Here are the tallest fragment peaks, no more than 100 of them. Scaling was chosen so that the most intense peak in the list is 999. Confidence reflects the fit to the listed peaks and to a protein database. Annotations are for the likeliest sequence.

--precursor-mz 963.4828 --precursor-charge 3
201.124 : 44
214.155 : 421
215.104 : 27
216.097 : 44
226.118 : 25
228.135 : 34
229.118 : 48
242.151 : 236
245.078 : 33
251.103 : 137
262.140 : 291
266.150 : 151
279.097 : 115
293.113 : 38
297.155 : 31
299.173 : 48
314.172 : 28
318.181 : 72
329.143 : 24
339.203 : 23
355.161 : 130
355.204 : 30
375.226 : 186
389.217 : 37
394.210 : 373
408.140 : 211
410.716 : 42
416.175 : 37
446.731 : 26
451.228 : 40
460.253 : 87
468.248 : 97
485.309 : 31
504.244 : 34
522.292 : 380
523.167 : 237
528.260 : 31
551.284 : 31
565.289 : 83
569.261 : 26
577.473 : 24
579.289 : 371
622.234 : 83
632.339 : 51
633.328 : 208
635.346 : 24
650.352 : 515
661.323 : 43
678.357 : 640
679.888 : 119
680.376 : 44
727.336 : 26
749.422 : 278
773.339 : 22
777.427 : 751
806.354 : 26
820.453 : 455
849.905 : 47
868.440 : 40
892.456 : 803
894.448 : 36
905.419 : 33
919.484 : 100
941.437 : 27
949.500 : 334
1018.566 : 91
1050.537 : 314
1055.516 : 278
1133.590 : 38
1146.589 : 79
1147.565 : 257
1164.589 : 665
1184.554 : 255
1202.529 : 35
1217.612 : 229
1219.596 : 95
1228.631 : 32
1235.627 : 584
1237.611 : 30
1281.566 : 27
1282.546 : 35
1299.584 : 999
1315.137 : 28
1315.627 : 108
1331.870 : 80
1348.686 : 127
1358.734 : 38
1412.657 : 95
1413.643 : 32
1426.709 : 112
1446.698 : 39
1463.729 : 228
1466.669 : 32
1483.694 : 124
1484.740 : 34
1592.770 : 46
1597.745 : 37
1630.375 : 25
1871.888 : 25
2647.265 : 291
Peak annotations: [(1164.589, "y_10"), (1235.627, "y_11"), (650.352, "y_5"), (820.453, "y_7"), (214.155, "a_2"), (522.292, "y_4"), (394.210, "PPAQ internal"), (579.289, "PPAQGQ internal"), (949.500, "y_8"), (1050.537, "y_9"), (262.140, "y_2"), (2647.265, "y_24"), (749.422, "y_6"), (1147.565, "y_10-NH3"), (523.167, "DYED internal"), (242.151, "b_2"), (1217.612, "y_11-H2O"), (1463.729, "y_13"), (408.140, "DYE internal"), (633.328, "y_5-NH3"), (375.226, "y_3"), (266.150, "APP internal"), (251.103, "DY-CO internal"), (1348.686, "y_12"), (279.097, "DY internal"), (1315.627, "y_24-NH3(2+)"), (919.484, "b_9"), (1018.566, "b_10"), (1146.589, "y_10-H2O"), (632.339, "y_5-H2O"), (229.118, "DL internal"), (299.173, "LAN internal"), (1592.770, "y_14"), (201.124, "DL-CO internal"), (216.097, "NT internal"), (451.228, "PPAQG internal"), (1446.698, "y_13-NH3"), (293.113, "YE internal"), (1133.590, "b_11"), (416.175, "ANTE internal"), (389.217, "QFL internal"), (228.135, "QV internal"), (504.244, "QFLD internal"), (245.078, "ED internal"), (297.155, "PAQ internal"), (314.172, "VVD internal"), (1315.137, "y_24-H2O(2+)"), (215.104, "VD internal"), (635.346, "b_6"), (339.203, "b_3")]
Interpretation: (cam)-IAPPAQGQVVDYEDLANTEAVQFLDK (70%)

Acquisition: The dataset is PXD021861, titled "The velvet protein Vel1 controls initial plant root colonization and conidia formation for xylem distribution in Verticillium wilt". Sample from Verticillium dahliae JR2. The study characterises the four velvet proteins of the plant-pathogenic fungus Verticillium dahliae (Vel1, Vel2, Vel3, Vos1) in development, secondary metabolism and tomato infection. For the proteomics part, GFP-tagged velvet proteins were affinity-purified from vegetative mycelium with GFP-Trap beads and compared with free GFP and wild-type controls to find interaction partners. Recorded for this sample: strain: JR2; material: mycelium; medium: potato dextrose medium; time: 72 h growth; extract: GFP-Trap affinity pull-down. Digestion was done with trypsin. Source instrument: Q Exactive HF. The software merged each recognised isotope cluster into one peak at charge 1.